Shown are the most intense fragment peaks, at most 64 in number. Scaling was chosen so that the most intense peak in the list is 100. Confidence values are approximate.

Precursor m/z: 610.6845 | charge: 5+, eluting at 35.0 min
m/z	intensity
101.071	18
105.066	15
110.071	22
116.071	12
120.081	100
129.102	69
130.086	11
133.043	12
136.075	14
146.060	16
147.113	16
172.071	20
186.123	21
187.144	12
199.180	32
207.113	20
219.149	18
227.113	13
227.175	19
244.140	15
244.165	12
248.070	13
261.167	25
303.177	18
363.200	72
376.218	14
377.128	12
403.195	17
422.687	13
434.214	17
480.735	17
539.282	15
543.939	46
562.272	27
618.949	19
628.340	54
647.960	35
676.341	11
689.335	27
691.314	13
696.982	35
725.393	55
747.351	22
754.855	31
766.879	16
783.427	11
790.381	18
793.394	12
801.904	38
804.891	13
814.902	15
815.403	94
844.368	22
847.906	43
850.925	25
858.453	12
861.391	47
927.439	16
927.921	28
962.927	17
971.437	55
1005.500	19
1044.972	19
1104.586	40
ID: SRW(kyn)QEGNVFSC(cam)SVMHEALHNHYTQK, 90%
Mods: oxidation to kynurenine on W3 and carbamidomethylation on C11; Formula: C130H193N41O41S2; Calculated mass: 3048.3719 Da; Intensity explained: 48%; Bonds covered: 16 of 24; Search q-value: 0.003; Protein match: Immunoglobulin heavy constant gamma 4 (IGHG4, P01861); Residues: 295-319; Species: Homo sapiens
Annotated peaks:
* 101.07 = imm. Q
* 110.07 = imm. H
* 120.08 = imm. F
* 129.10 = y1-H2O
* 130.09 = y1-NH3
* 133.04 = imm. C(cam)
* 136.08 = imm. Y
* 147.11 = y1
* 172.07 = GN internal
* 227.11 = b2-NH3
* 244.14 = b2
* 248.07 = SC(cam) internal
* 376.22 = y3
* 422.69 = b7-H2O++
* 434.21 = b3
* 539.28 = y4
* 562.27 = b4
* 618.95 = y15+++
* 647.96 = y16+++
* 676.34 = y5
* 689.34 = y11++
* 691.31 = b5
* 696.98 = y17+++
* 754.86 = y12++
* 790.38 = y6
* 844.37 = b7-H2O
* 847.91 = y14++
* 927.44 = y7
* 927.92 = y15++
* 962.93 = y16-NH3++
* 971.44 = y16++
* 1044.97 = y17++

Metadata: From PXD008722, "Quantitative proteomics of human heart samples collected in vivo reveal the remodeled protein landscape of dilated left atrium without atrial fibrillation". Species sampled: Homo sapiens. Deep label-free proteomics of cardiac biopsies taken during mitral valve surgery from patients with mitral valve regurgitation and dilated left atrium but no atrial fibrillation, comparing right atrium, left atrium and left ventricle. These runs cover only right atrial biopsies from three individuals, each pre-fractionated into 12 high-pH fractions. Sample conditions: material: right atrium biopsy; clinical group: mitral valve regurgitation; fraction: 5. Peptides were produced with trypsin as the protease. Mass spectrometer Q Exactive, fragmentation HCD.